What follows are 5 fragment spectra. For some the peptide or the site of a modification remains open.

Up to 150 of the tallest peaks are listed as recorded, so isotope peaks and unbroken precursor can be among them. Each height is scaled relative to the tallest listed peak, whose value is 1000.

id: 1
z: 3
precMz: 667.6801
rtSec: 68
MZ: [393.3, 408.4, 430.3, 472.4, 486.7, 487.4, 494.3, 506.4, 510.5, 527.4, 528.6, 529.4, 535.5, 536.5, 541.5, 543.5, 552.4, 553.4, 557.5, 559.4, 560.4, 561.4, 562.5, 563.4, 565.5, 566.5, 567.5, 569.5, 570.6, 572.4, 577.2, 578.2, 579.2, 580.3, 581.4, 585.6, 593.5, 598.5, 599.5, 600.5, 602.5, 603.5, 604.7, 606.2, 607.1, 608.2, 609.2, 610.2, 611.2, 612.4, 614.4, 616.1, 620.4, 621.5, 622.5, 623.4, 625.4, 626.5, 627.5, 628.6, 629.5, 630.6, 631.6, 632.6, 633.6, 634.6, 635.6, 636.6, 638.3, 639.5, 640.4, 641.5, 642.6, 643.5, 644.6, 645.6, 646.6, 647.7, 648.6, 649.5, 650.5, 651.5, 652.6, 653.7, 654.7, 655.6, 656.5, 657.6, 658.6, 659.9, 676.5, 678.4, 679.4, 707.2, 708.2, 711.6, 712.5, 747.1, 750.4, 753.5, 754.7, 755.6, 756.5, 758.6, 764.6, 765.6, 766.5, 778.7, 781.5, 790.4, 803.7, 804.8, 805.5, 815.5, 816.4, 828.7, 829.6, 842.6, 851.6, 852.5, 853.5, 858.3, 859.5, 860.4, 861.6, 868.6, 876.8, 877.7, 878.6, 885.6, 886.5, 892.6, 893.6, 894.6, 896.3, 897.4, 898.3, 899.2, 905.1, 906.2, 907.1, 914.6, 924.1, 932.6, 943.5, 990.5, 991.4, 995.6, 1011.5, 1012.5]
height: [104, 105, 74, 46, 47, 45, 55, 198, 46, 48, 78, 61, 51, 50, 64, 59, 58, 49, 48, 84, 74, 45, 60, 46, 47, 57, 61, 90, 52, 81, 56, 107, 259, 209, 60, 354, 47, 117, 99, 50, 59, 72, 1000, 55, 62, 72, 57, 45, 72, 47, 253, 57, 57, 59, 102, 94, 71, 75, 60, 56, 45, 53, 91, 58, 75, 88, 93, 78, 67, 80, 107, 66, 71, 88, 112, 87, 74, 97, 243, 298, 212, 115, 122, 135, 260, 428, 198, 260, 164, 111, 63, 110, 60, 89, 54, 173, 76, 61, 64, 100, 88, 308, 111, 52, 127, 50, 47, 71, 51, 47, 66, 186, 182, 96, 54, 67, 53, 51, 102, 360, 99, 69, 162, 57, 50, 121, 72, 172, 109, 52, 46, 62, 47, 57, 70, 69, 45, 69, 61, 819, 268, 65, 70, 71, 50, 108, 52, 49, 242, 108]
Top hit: HQQ[Deamidated]GQPLSLPVHVADAFR (0.65); alternatively HQ[Deamidated]QGQPLSLPVHVADAFR (0.20); alternatively HQQGQ[Deamidated]PLSLPVHVADAFR (0.10)
Positional isomers that this scan does not fully resolve.
Annotated peaks (first sequence): 579.2 y5, 1011.5 y9, 506.4 y9^2, 711.6 y13^2, 868.6 y16^2, 678.4 y6, 1012.5 y9 isotope, 990.5 b9, 393.3 y3, 815.5 y7, 679.4 y6 isotope, 816.4 y7 isotope, 991.4 b9 isotope, 790.4 b7

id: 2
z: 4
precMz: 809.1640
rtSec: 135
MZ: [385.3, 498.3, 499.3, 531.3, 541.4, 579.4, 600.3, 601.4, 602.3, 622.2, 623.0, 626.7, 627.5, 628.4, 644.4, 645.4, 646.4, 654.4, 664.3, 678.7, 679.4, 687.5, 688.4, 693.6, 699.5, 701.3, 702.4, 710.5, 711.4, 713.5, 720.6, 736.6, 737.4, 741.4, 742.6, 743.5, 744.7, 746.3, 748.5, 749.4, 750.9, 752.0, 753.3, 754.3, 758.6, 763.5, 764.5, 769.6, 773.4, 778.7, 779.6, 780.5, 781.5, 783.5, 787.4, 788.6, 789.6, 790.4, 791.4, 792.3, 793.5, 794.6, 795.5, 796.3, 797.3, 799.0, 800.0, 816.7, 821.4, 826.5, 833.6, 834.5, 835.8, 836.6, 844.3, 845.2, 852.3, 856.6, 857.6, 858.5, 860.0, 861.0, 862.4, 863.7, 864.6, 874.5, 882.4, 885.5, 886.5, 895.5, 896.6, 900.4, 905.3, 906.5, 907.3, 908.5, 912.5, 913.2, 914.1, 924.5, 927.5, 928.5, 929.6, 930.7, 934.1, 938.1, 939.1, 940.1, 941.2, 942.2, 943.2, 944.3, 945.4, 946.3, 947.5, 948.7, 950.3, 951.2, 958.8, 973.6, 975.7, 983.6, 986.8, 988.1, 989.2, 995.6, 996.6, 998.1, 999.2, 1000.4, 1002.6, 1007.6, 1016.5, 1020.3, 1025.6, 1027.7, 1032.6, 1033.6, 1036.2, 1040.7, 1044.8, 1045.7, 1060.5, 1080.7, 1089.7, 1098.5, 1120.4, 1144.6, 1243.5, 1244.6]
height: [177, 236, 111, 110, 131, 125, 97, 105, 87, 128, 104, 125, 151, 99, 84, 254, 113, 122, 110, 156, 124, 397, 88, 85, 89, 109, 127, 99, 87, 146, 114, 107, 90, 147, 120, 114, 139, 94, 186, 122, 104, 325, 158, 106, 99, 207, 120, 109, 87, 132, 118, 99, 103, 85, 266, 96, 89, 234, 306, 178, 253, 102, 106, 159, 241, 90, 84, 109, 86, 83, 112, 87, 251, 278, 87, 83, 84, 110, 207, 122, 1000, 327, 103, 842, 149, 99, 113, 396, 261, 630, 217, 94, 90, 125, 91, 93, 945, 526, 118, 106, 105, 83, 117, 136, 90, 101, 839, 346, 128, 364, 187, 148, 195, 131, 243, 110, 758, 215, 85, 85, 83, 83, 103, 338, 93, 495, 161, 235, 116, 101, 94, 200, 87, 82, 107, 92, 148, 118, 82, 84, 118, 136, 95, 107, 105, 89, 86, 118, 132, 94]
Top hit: GTIIIFGDGAGAAVLSASEEPGIISTHLHADGR at M+1 (0.90)
Annotated peaks: 860.0 y16^2, 912.5 y28^3, 863.7 y27^3, 939.1 y18^2, 950.3 y29^3, 895.5 y17^2, 995.6 y19^2, 687.5 y13^2, 988.1 y30^3, 752.0 y14^2, 645.4 b6, 498.3 b5, 385.3 b4, 702.4 b7, 906.5 y8, 1144.6 b13 or y23^2, 646.4 b6 isotope, 1080.7 y21^2, 874.5 b9, 1002.6 b11

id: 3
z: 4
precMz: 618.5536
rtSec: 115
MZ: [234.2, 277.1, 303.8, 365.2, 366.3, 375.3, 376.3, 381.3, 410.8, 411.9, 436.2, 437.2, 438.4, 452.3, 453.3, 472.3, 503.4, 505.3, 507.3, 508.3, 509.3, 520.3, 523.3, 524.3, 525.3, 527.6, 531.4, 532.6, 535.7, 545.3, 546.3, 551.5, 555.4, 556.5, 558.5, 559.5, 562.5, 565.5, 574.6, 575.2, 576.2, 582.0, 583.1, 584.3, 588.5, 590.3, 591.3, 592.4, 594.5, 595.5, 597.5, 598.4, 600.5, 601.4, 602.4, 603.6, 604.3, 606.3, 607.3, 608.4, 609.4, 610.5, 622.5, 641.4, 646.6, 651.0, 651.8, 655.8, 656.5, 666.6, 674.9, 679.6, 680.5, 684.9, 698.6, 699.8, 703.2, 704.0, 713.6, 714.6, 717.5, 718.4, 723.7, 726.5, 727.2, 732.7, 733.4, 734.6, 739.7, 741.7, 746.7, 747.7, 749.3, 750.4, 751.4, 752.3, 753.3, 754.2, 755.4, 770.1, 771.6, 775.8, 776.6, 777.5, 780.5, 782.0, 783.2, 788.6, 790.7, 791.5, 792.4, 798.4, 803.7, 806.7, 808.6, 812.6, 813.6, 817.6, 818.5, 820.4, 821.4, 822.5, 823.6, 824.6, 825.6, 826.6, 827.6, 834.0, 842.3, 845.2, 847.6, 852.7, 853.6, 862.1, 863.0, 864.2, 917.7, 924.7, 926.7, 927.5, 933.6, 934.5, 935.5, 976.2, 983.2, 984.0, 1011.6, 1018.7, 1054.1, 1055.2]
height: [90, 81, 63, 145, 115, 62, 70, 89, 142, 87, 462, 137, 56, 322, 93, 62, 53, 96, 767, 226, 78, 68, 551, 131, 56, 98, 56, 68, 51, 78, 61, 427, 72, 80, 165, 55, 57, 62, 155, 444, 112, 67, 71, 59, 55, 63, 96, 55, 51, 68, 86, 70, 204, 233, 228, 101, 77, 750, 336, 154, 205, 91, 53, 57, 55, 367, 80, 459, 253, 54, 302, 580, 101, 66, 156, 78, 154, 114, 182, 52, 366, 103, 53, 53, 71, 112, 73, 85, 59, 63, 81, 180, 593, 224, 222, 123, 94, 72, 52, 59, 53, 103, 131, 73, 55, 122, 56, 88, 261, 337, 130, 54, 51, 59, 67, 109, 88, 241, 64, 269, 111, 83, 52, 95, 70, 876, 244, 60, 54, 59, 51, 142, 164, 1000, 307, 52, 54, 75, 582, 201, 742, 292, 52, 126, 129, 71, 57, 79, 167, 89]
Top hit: FEVGEGIEKVETDFAAE[Methyl]VAAMSK (0.90)
Annotated peaks: 862.1 b16^2, 826.6 b15^2, 507.3 y5, 606.3 y6, 933.6 b17^2, 749.3 y7, 436.2 y4, 717.5 b13^2, 607.3 y6 isotope, 820.4 y8, 508.3 y5 isotope, 750.4 y7 isotope, 609.4 b11^2, 1054.1 b20^2, 365.2 y3, 410.8 y8^2, 437.2 y4 isotope, 983.2 b18^2, 821.4 y8 isotope, 234.2 y2, 277.1 b2, 376.3 b3

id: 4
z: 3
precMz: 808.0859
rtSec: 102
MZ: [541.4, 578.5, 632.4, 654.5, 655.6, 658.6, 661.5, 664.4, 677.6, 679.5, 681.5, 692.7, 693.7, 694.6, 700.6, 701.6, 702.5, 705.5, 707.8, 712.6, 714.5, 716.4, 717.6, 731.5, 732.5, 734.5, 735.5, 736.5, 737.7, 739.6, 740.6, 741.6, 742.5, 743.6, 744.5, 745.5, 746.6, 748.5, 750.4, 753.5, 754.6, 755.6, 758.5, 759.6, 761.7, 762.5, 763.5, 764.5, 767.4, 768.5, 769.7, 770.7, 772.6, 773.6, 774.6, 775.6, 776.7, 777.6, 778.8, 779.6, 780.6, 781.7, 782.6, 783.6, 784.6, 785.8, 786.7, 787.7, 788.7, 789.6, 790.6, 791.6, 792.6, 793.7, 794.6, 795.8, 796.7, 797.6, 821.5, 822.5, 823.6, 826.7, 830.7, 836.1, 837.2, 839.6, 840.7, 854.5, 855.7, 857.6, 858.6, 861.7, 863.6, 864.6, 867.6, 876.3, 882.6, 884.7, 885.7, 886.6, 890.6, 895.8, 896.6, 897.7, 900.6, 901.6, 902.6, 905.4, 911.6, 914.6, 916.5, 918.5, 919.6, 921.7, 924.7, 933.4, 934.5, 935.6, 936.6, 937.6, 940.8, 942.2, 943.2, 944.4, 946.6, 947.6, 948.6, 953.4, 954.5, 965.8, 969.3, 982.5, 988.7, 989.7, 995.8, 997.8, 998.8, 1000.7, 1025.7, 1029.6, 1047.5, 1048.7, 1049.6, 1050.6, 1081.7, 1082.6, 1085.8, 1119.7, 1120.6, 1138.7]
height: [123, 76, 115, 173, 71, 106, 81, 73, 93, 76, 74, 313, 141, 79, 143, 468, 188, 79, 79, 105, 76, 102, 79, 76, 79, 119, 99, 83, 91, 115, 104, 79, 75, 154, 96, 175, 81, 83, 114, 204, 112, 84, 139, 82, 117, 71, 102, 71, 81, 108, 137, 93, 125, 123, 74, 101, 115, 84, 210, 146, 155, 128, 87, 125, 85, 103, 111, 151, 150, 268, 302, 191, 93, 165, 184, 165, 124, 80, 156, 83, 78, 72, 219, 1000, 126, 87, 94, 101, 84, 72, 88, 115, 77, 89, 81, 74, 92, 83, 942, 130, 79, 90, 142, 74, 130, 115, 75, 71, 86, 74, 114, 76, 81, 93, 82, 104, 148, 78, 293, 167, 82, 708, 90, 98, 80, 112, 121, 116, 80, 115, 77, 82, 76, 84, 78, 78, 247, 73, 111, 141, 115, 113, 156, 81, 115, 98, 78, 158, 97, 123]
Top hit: AITDDIASLSSVAQ[Deamidated]IDYDGIILK (0.45); alternatively AITDDIASLSSVAQIDYDGIILK at M+1 (0.05)
The 1 Da shift has two readings: isotope or deamidation.
Annotated peaks (first sequence): 936.6 y8, 937.6 y8 isotope, 1119.7 y21^2, 1049.6 y9, 821.5 y7, 658.6 y6, 822.5 y7 isotope, 1050.6 y9 isotope, 918.5 y8-H2O

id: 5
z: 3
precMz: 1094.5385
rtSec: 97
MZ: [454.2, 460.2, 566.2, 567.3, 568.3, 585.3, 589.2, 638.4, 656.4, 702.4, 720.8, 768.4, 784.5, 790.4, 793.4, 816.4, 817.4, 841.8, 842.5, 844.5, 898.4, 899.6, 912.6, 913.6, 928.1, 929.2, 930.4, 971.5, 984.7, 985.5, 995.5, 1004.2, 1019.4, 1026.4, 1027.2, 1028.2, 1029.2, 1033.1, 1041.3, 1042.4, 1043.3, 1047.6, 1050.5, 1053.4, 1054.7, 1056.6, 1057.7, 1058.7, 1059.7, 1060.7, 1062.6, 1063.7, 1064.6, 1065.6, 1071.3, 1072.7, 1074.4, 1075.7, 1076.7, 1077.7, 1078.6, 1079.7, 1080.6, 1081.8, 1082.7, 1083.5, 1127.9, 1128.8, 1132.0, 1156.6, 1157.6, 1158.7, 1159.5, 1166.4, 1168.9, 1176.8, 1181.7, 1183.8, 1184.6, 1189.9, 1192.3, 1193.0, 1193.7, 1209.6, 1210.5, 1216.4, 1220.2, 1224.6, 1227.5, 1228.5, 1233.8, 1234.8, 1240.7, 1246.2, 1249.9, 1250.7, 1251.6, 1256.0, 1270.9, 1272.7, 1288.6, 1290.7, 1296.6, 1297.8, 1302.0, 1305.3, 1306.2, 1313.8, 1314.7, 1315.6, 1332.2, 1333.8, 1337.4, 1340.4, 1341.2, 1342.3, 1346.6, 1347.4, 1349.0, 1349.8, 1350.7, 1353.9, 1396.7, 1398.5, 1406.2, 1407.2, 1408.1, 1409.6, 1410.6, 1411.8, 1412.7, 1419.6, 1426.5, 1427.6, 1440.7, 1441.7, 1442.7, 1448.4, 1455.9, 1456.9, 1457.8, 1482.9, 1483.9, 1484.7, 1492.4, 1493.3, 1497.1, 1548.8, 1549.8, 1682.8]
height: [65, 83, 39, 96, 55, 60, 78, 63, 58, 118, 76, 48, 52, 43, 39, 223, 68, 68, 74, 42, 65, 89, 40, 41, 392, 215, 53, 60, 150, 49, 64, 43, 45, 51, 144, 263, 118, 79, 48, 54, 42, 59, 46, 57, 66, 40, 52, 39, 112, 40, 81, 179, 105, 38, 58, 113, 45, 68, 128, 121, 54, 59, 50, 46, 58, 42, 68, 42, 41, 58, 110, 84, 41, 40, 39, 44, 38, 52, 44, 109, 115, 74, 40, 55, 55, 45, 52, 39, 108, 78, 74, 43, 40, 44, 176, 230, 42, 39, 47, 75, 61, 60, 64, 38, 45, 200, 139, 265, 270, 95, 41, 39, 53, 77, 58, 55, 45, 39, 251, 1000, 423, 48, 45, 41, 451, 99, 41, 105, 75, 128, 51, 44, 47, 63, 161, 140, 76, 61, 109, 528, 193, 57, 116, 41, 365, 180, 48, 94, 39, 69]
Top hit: NALATLAQDQ[Deamidated]EASLGDNKPADDLLNLEGLDR (0.25); alternatively NALATLAQ[Deamidated]DQEASLGDNKPADDLLNLEGLDR (0.20); alternatively N[Deamidated]ALATLAQDQEASLGDNKPADDLLNLEGLDR (0.15)
Positional isomers that this scan does not fully resolve.
Annotated peaks (first sequence): 1349.8 y25^2, 1456.9 y27^2, 1406.2 y26^2, 928.1 y17^2, 1492.4 y28^2, 1028.2 y19^2, 816.4 y7, 1063.7 y20^2, 1249.9 y23^2, 1440.7 y13, 984.7 y18^2, 1441.7 y13 isotope, 1411.8 b27^2, 702.4 y6, 1157.6 y10, 1227.5 b12, 1409.6 b14-H2O, 567.3 b6-NH3, 1548.8 y29^2, 899.6 y16^2, 1158.7 y10 isotope, 460.2 y4, 589.2 y5, 1228.5 b12 isotope, 1272.7 y11, 1682.8 y15, 817.4 y7 isotope, 898.4 b9, 1427.6 b14, 1156.6 b11

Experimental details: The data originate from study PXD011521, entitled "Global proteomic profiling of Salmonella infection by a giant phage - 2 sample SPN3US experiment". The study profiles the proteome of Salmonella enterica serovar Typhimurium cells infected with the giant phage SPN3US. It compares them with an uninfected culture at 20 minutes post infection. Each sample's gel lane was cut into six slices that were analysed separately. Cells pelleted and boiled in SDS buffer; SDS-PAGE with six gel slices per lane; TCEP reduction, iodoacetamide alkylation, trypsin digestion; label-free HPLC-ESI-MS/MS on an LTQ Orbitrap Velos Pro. The protease here was trypsin. Measured on LTQ Orbitrap Velos. Expect fragment mass errors of up to 0.5 m/z.